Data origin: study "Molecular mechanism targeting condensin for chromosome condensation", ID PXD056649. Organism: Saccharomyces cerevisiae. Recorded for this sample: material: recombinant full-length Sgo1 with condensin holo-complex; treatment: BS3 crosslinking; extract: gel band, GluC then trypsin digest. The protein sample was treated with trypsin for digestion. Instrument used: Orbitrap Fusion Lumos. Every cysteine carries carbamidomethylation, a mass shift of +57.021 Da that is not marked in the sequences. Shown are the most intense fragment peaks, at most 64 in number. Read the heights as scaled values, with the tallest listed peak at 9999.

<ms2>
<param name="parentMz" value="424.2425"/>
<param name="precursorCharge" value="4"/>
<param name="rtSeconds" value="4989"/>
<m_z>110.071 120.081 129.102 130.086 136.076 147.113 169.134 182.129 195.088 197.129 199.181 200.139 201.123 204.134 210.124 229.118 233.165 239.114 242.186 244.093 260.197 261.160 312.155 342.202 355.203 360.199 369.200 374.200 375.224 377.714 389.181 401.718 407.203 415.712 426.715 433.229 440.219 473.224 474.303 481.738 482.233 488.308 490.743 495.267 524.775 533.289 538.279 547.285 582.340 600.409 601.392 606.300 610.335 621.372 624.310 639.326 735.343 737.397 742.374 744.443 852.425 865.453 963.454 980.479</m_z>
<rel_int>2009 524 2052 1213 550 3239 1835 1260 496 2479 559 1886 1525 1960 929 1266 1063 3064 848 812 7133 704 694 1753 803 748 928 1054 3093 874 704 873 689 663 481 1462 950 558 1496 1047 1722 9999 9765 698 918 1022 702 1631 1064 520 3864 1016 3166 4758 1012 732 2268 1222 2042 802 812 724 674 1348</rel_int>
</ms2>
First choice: THKQELQDLILDLK
Confidence in the match: 99%
Mods: none
Intensity explained: 61%
Bonds covered: 11 of 13
Protein match: Structural maintenance of chromosomes protein 4 (SMC4, Q12267)
Residues: 605-618
Order not shown by the fragments: T1-H2, K3-Q4
Ions assigned: imm H (110.071) | y1-H2O (129.102) | y1-NH3 (130.086) | y1 (147.113) | int. DL-CO (201.123) | int. DL (229.118) | b2 (239.114) | y2-H2O (242.186) | int. QD (244.093) | y2 (260.197) | int. DLI (342.202) | b6-H2O++ (360.199) | b6++ (369.200) | y3 (375.224) | b7++ (433.229) | b8-H2O++ (481.738) | b8-NH3++ (482.233) | y4 (488.308) | b8++ (490.743) | b4 (495.267) | b9-H2O++ (538.279) | b9++ (547.285) | y5 (601.392) | b5-H2O (606.300) | b5 (624.310) | b6 (737.397) | b7 (865.453) | b8-NH3 (963.454) | b8 (980.479)